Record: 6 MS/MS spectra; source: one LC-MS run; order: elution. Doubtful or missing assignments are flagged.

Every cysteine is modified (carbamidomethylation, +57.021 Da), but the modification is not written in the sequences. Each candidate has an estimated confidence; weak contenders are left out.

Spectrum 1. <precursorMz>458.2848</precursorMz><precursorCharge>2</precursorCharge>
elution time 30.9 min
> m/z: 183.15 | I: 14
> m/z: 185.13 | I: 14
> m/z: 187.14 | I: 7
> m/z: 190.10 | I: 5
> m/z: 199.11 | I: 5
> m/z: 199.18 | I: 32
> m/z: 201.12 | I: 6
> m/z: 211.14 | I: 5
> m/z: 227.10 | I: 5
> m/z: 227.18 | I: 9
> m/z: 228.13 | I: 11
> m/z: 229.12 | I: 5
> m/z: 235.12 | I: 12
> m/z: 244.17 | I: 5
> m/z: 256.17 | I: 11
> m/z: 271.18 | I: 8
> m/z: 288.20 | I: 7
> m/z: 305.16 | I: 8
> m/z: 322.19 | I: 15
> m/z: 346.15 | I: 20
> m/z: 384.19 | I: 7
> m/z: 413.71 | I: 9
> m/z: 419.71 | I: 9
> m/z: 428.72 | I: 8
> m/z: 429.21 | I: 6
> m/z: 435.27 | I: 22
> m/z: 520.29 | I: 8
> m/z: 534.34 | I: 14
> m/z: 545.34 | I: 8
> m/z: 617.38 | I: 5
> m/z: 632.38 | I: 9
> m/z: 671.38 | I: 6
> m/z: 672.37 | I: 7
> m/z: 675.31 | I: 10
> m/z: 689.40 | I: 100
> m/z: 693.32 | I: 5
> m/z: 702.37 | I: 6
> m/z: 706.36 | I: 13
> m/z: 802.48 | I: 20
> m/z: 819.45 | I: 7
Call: LLGSGSILR, 99%
Calculated mass: 914.5549 Da
What each peak is: 199.18: a2+ | 201.12: int. SI | 227.18: b2+ | 271.18: y2-NH3+ | 288.20: y2+ | 545.34: y5+ | 632.38: y6+ | 671.38: y7-H2O+ | 672.37: y7-NH3+ | 689.40: y7+ | 802.48: y8+

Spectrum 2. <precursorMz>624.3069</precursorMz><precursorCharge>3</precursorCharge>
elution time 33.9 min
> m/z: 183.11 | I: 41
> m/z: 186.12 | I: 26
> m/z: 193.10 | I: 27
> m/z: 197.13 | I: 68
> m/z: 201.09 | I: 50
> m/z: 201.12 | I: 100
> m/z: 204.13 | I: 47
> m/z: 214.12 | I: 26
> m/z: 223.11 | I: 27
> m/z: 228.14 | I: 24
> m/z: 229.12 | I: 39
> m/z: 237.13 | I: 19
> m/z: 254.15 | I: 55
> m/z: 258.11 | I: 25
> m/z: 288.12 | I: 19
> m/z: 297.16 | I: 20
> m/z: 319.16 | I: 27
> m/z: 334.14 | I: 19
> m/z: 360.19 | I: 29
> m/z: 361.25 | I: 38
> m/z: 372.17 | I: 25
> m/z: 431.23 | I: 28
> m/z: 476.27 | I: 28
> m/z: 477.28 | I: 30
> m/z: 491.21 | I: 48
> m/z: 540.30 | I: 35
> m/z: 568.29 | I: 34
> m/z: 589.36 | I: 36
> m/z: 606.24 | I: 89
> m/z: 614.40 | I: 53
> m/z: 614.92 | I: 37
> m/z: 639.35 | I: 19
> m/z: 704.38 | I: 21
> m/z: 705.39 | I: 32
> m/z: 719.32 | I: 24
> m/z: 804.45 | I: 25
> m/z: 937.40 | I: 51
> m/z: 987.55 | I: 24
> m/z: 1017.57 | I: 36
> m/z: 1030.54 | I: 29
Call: APVPVYAHVSMIN[+0.9840]GDDGK, 90%
Calculated mass: 1869.8931 Da
What each peak is: 186.12: y2-H2O+ | 204.13: y2+ | 319.16: y3+ | 360.19: int. PVY | 372.17: int. YAH | 431.23: int. PVYA | 491.21: y5+ | 568.29: int. PVYAH | 606.24: y6+ | 719.32: y7+ | 937.40: y9+

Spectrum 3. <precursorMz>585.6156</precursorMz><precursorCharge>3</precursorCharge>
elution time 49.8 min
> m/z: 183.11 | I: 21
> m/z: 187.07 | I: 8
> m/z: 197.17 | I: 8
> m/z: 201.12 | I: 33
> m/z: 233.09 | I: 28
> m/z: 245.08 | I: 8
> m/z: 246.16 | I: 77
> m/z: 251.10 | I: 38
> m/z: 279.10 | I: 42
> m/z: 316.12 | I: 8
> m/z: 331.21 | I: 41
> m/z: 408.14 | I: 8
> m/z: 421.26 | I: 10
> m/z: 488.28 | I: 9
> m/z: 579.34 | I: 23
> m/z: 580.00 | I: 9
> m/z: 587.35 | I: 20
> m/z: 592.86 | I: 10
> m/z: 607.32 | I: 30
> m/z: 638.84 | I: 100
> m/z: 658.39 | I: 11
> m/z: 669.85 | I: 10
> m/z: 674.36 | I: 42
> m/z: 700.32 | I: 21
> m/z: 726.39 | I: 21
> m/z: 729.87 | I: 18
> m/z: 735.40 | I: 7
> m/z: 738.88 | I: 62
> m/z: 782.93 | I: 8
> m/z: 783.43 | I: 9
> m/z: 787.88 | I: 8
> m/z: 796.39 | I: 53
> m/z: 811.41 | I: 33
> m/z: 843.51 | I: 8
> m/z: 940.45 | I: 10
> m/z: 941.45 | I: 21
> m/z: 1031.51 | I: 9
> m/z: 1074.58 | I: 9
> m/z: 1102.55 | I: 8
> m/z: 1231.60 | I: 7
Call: no confident match

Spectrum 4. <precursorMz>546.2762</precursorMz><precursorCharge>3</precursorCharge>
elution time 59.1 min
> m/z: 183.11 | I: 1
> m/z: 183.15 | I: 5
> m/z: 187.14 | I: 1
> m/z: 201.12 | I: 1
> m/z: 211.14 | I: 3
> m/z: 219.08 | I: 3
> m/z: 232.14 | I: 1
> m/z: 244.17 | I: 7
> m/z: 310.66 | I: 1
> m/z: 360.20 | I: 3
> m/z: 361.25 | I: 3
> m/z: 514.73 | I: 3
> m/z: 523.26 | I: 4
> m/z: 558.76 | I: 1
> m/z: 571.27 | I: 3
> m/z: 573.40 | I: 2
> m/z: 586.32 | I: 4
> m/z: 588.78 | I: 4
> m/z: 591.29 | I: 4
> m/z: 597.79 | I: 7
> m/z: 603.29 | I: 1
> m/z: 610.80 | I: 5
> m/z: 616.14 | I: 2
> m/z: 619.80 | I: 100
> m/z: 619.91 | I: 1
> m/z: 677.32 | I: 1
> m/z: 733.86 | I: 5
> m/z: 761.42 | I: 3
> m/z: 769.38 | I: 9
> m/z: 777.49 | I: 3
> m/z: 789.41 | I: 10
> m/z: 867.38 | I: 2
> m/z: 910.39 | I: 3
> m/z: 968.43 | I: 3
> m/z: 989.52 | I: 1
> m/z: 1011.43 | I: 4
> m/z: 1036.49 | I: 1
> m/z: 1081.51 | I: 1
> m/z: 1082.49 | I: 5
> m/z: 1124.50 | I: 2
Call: unidentified

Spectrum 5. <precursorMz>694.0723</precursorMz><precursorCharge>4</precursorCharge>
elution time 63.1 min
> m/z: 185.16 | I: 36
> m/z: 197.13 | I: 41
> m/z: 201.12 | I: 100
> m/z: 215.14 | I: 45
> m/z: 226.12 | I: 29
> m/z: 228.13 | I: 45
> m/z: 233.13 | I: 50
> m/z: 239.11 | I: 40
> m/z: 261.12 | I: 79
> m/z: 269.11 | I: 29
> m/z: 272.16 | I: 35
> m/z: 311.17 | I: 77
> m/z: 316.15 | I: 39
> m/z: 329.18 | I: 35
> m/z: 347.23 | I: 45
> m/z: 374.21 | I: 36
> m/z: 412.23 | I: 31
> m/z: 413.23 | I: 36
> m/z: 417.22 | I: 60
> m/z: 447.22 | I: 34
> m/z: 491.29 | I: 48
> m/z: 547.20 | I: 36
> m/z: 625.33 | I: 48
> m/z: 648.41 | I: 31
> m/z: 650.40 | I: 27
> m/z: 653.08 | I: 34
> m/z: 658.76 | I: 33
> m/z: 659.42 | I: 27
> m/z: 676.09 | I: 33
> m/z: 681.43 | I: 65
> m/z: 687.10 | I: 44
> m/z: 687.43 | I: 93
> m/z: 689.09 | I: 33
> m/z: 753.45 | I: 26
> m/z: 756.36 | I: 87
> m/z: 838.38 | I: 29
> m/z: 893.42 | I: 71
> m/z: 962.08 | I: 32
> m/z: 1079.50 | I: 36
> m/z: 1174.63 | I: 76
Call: GGITVALGNTHEDNWEWHMYDTVK, 90%
Calculated mass: 2772.2602 Da
What each peak is: 228.13: b3+ | 311.17: b4-H2O+ | 316.15: int. DTV | 329.18: b4+ | 347.23: y3+ | 447.22: y7++ | 547.20: int. HMYD | 625.33: y5+ | 756.36: y6+ | 893.42: y7+ | 1079.50: y8+

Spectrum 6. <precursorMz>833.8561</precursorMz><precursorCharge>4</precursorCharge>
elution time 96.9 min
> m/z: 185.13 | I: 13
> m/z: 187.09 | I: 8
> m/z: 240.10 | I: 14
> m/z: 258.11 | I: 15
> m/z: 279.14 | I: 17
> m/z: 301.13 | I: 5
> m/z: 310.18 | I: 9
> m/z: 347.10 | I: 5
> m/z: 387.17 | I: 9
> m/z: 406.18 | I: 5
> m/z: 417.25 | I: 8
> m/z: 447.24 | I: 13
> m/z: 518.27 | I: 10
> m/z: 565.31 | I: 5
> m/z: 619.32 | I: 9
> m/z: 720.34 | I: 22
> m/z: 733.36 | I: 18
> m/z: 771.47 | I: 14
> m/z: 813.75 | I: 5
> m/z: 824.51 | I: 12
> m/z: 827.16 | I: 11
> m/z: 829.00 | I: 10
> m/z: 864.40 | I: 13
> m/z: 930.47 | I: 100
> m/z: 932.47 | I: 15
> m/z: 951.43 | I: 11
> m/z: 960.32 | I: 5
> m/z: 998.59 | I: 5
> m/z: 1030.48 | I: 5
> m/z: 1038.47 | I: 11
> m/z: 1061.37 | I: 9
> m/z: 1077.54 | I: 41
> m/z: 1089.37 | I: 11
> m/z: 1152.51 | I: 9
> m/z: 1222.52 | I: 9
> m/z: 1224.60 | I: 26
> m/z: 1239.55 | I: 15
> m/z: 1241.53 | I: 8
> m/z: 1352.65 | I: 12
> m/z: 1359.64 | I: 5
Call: AGWCADYNEPTSFLNTMLSNSSMNTAHYK plus a sodium ion in place of a proton (+21.982 Da), site not determined, 40%
What each peak is: 310.18: y2+ | 447.24: y3+ | 518.27: y4+ | 619.32: y5+ | 733.36: y6+ | 864.40: y7+ | 951.43: y8+ | 960.32: b8+ | 1038.47: y9+ | 1061.37: a9+ | 1089.37: b9+ | 1152.51: y10+ | 1222.52: y11-NH3+ | 1239.55: y11+ | 1352.65: y12+

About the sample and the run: Proteomics of empty E. coli prey bdelloplasts left after predation by a Bdellovibrio bacteriovorus mutant lacking the MIDAS adhesin gene bd0875. The aim was to show that predator proteins secreted during failed invasion remain in the dead prey. A single enriched sample was analysed. Conditions of this sample: organism: Escherichia coli prey with Bdellovibrio bacteriovorus predator; strain: B. bacteriovorus HD100 Δbd0875 on E. coli S17-1; material: empty bdelloplasts enriched by Percoll gradient; genotype: predator deletion of bd0875 (MIDAS adhesin). The digestion used trypsin. Which instrument and fragmentation? Q Exactive and HCD.